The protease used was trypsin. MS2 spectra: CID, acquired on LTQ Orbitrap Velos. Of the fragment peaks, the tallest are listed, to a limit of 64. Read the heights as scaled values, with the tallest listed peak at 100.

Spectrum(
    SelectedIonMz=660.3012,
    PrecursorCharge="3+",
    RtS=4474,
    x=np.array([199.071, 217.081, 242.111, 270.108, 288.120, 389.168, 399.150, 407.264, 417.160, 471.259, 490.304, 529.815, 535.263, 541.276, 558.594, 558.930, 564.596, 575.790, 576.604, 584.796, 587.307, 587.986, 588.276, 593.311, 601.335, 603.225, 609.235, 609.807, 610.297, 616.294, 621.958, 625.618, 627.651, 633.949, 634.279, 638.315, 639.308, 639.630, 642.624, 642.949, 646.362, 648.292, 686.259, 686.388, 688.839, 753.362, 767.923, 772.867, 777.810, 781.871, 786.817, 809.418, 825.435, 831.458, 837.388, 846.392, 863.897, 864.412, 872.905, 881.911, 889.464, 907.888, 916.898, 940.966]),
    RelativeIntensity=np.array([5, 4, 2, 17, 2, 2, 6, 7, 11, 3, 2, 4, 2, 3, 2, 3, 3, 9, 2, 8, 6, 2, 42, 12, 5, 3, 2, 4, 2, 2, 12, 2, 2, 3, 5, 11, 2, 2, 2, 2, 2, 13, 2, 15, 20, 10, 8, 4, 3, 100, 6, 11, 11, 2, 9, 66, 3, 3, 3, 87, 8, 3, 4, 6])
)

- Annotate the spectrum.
  b2-H2O+ at 199.071; b2+ at 217.081; b3-H2O+ at 270.108; b3+ at 288.120; a4+ at 389.168; b4-H2O+ at 399.150; y3+ at 407.264; b4+ at 417.160; y9++ at 541.276; y15+++ at 564.596; y16+++ at 588.276; b6+ at 603.225; y10++ at 609.807; y17+++ at 621.958; y11++ at 638.315; b7-H2O+ at 686.259; y12++ at 688.839; y13++ at 753.362; y14-H2O++ at 772.867; b15-H2O++ at 777.810; y14++ at 781.871; b15++ at 786.817; y15-H2O++ at 837.388; y15++ at 846.392; y16-H2O++ at 872.905; y16++ at 881.911; b17-H2O++ at 907.888; b17++ at 916.898

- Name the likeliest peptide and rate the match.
  DTAEGETGHAFGHFDFLK
Confidence: 99%
Not ruled out: none